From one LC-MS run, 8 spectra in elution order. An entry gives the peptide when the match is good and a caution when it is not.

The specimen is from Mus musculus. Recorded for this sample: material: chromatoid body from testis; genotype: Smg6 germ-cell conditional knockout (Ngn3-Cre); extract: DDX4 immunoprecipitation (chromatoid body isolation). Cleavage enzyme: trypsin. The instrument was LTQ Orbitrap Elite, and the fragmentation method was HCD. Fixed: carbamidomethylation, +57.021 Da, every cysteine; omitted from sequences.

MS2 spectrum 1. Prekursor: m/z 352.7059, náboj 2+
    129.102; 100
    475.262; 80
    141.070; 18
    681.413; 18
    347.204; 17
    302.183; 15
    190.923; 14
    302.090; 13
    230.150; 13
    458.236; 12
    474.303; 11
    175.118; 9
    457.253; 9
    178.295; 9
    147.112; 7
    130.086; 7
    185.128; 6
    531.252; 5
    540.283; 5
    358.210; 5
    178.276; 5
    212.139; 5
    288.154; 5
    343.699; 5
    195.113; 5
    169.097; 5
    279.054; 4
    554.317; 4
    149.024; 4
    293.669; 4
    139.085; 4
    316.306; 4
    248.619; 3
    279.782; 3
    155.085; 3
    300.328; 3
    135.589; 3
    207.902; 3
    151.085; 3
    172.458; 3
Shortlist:
  KTATAGR (favoured)
Fragment ions:
| m/z | ion |
|---|---|
| 175.118 | y1 |
| 212.139 | b2-H2O |
| 230.150 | b2 |
| 343.699 | precursor-H2O^2 |
| 457.253 | y5-H2O |
| 458.236 | y5-NH3 |
| 475.262 | y5 |

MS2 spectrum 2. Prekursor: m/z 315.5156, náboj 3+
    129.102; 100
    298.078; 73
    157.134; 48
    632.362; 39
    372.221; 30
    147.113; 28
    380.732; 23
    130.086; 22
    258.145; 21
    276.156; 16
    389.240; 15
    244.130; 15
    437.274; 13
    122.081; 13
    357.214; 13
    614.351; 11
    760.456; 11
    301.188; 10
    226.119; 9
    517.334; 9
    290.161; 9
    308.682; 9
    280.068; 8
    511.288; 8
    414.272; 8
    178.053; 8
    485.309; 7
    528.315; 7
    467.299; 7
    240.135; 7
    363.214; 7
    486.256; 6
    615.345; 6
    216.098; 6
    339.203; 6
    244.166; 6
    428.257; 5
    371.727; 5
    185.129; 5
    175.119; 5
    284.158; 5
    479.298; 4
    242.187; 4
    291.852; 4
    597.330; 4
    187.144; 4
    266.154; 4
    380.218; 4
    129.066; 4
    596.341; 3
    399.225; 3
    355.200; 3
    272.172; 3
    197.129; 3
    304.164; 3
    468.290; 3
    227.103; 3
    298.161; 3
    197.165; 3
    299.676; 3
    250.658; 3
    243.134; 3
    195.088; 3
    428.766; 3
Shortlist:
  NTIHGFKK (probable)
Mods: none; Calculated monoisotopic mass: 943.5240 Da; Error: +1.1 ppm; From protein: Heat shock 70 kDa protein 4L (Hspa4l, P48722); Species: Mus musculus
Fragment ions:
| m/z | ion |
|---|---|
| 129.102 | y1-H2O |
| 130.086 | y1-NH3 |
| 147.113 | y1 |
| 216.098 | b2 |
| 301.188 | a3 |
| 308.682 | y5^2 |
| 479.298 | y4 |
Another precursor seems to contribute: ALKDKIEK, 3+, precursor 315.53. Ions: b2 185.129, y2 276.156, y3 389.240, y4 517.334, y5 632.362, y6 760.456

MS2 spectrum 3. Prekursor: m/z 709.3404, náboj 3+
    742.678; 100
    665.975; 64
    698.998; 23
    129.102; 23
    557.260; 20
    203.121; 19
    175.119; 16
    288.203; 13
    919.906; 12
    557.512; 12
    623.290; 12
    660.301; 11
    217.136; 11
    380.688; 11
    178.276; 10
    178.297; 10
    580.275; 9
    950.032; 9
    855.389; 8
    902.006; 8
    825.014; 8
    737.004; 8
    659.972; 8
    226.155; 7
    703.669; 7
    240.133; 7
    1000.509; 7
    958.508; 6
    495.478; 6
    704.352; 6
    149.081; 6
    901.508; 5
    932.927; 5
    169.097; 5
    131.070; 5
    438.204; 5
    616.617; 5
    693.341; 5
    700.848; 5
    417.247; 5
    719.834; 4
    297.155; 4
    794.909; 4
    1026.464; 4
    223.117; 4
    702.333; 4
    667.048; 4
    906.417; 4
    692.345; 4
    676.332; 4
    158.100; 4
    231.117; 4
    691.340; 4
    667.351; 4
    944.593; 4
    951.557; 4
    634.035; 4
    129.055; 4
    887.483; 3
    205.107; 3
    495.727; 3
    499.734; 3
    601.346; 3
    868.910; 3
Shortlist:
  MIQQEHERQEREDELR (uncertain)
Fragment ions:
| m/z | ion |
|---|---|
| 175.119 | y1 |
| 217.136 | a2 |
| 288.203 | y2 |
| 417.247 | y3 |
| 703.669 | precursor-NH3^3 |
| 855.389 | b13^2 |
| 868.910 | y13-NH3^2 |
| 919.906 | b14^2 |
| 932.927 | y14-NH3^2 |

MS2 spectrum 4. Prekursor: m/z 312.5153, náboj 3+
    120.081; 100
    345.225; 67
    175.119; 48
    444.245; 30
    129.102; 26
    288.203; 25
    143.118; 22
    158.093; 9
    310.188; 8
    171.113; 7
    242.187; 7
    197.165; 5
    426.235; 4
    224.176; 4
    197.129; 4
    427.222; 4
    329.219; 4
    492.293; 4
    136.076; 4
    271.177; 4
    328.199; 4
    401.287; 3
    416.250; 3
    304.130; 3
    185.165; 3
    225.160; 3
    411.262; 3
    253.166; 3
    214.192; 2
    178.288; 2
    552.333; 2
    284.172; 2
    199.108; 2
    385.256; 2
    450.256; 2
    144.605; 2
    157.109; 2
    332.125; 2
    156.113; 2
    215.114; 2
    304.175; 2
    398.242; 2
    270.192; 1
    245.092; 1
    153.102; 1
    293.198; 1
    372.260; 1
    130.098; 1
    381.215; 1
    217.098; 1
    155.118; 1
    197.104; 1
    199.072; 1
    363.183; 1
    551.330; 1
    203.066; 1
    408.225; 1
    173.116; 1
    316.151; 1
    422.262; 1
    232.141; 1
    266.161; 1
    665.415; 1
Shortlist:
  KLSDFGIR (secure)
Mods: none; Calculated monoisotopic mass: 934.5236 Da; Error: +0.5 ppm; From protein: SUMO-activating enzyme subunit 2 (Uba2, Q9Z1F9); Species: Mus musculus
Fragment ions:
| m/z | ion |
|---|---|
| 120.081 | Imm-F |
| 143.118 | int. GI-CO |
| 144.605 | y2^2 |
| 157.109 | y1-H2O |
| 158.093 | y1-NH3 |
| 171.113 | int. GI |
| 173.116 | y3^2 |
| 175.119 | y1 |
| 203.066 | int. SD |
| 214.192 | a2 |
| 224.176 | b2-H2O |
| 225.160 | b2-NH3 |
| 242.187 | b2 |
| 270.192 | y2-H2O |
| 271.177 | y2-NH3 |
| 288.203 | y2 |
| 316.151 | int. LSD |
| 328.199 | y3-NH3 |
| 329.219 | b3 |
| 345.225 | y3 |
| 381.215 | b7^2 |
| 416.250 | a4 |
| 426.235 | b4-H2O |
| 427.222 | b4-NH3 |
| 444.245 | b4 |
| 492.293 | y4 |

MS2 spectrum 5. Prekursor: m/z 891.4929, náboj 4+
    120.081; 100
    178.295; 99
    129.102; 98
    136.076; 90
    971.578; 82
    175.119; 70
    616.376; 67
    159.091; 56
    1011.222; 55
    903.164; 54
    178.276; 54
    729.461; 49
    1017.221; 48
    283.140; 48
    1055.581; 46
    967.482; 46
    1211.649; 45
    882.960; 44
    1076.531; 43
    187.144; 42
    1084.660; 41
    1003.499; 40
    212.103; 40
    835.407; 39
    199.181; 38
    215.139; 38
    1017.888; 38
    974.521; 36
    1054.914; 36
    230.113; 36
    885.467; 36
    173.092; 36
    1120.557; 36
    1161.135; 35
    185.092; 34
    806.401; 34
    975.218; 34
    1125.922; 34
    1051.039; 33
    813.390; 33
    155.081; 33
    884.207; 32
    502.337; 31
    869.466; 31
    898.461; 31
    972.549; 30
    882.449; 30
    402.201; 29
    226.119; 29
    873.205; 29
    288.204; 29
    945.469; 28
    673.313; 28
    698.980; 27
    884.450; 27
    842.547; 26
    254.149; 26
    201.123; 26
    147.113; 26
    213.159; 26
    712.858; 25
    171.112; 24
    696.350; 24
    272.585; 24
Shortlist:
  ATQTLQTLGEAQSKGEHQKELSILELLNTLLR (probable)
Mods: none; Calculated monoisotopic mass: 3561.9366 Da; Error: +1.6 ppm; From protein: Myb-binding protein 1A (Mybbp1a, Q7TPV4); Species: Mus musculus
Fragment ions:
| m/z | ion |
|---|---|
| 155.081 | b2-H2O |
| 173.092 | b2 |
| 175.119 | y1 |
| 283.140 | b3-H2O |
| 288.204 | y2 |
| 402.201 | b4 |
| 502.337 | y4 |
| 616.376 | y5 |
| 729.461 | y6 |
| 842.547 | y7 |
| 971.578 | y8 |
| 1084.660 | y9 |

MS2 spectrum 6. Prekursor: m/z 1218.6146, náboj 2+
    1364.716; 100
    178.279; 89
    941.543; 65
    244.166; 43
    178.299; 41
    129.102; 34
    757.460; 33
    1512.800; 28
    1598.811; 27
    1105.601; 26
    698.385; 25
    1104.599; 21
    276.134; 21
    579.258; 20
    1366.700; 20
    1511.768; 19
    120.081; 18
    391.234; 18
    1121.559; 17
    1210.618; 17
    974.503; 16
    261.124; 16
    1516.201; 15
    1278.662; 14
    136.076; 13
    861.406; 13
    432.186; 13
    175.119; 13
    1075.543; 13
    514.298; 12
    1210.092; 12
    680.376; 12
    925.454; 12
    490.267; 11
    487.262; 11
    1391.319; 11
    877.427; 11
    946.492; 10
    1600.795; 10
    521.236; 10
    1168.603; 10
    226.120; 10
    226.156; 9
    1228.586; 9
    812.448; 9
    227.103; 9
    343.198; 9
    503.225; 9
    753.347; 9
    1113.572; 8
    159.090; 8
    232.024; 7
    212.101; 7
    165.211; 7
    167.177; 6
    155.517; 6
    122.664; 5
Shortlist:
  GFSGTFQLSFPYYPSPGVLFPK (probable)
Mods: none; Calculated monoisotopic mass: 2435.2202 Da; Error: -2.3 ppm; From protein: Heterochromatin protein 1-binding protein 3 (Hp1bp3, Q3TEA8); Species: Mus musculus
Fragment ions:
| m/z | ion |
|---|---|
| 120.081 | Imm-F |
| 129.102 | y1-H2O |
| 136.076 | Imm-Y |
| 226.156 | y2-H2O |
| 244.166 | y2 |
| 391.234 | y3 |
| 432.186 | b5-H2O |
| 490.267 | int. TFQL |
| 514.298 | int. PGVLF |
| 521.236 | int. PYYP |
| 579.258 | b6-H2O |
| 757.460 | y7 |
| 925.454 | b9 |
| 941.543 | y9 |
| 1104.599 | y10 |
| 1105.601 | y10 isotope |
| 1210.092 | precursor-NH3^2 |
| 1364.716 | y12 |
| 1511.768 | y13 |
| 1598.811 | y14 |

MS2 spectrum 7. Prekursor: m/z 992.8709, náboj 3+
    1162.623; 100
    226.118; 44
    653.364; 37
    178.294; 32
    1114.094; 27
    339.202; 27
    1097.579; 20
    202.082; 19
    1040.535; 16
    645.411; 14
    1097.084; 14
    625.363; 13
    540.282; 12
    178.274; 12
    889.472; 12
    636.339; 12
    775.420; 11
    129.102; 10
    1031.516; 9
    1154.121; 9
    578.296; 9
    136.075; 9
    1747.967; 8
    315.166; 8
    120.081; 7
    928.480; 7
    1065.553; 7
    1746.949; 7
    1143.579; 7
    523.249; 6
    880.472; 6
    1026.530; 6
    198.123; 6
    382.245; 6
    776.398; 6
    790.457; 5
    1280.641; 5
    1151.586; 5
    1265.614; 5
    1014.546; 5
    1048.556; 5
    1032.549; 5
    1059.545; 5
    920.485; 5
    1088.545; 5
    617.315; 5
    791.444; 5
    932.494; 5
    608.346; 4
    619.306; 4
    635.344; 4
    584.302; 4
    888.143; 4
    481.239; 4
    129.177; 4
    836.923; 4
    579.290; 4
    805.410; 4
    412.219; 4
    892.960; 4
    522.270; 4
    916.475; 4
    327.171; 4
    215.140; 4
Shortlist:
  SNLPQLPPPSAQPVYNVIEAAHIASHIL (probable)
Mods: none; Calculated monoisotopic mass: 2975.5869 Da; Error: +1.3 ppm; From protein: Dynein regulatory complex subunit 2 (Ccdc65, Q8VHI7); Species: Mus musculus
Fragment ions:
| m/z | ion |
|---|---|
| 136.075 | Imm-Y |
| 198.123 | int. PQ-CO |
| 202.082 | b2 |
| 226.118 | int. PQ |
| 315.166 | b3 |
| 339.202 | int. LPQ |
| 382.245 | y3 |
| 412.219 | b4 |
| 481.239 | int. PPSAQ |
| 522.270 | b5-H2O |
| 523.249 | b5-NH3 |
| 540.282 | b5 |
| 578.296 | int. PPPSAQ |
| 625.363 | a6 |
| 635.344 | b6-H2O |
| 636.339 | b6-NH3 |
| 653.364 | b6 |
| 790.457 | y7 |
| 888.143 | y25^3 |
| 1114.094 | y21^2 |
| 1154.121 | y22-NH3^2 |
| 1746.949 | y16 |
| 1747.967 | y16 isotope |

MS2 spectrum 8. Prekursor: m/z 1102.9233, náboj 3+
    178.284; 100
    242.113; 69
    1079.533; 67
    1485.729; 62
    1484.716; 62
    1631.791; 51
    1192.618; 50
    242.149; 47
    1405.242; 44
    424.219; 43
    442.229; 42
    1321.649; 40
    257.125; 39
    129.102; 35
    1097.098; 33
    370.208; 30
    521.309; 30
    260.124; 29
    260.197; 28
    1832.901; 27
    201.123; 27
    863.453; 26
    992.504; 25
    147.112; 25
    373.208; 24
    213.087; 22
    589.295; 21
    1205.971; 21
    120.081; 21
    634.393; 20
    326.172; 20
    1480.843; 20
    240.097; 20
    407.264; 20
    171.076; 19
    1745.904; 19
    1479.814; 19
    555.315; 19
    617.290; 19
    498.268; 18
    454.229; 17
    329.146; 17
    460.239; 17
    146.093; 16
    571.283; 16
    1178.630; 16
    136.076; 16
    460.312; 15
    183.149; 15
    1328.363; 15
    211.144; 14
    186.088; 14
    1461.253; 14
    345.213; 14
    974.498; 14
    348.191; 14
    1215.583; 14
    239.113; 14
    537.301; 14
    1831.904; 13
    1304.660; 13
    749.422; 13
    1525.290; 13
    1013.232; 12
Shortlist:
  IQQQPDLQYPLDSSTLPKLEEFYISLIK (probable)
Mods: none; Calculated monoisotopic mass: 3305.7435 Da; Error: +1.4 ppm; From protein: Tudor domain-containing protein 5 (Tdrd5, Q5VCS6); Species: Mus musculus
Fragment ions:
| m/z | ion |
|---|---|
| 120.081 | Imm-F |
| 129.102 | y1-H2O |
| 136.076 | Imm-Y |
| 147.112 | y1 |
| 242.149 | b2 |
| 260.197 | y2 |
| 370.208 | b3 |
| 460.312 | y4 |
| 498.268 | b4 |
| 1097.098 | y19^2 |
| 1178.630 | y20^2 |
| 1405.242 | y24^2 |